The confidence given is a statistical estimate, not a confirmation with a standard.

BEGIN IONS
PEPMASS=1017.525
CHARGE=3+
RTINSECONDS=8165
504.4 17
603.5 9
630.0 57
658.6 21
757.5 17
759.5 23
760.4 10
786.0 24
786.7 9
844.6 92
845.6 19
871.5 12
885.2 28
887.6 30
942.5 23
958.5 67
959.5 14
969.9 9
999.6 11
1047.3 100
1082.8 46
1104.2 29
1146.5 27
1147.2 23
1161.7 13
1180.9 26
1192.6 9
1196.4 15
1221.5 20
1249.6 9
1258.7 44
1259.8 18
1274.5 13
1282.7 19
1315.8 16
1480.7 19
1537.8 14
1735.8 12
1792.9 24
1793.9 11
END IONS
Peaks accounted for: nothing assigned
Top candidate: unassigned
Observed mass: 3049.553 Da

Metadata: Sample from Mus musculus. The protein sample was treated with trypsin for digestion. Run on Orbitrap Fusion Lumos, fragmented with CID. Fragment m/z values are accurate only to about 0.5.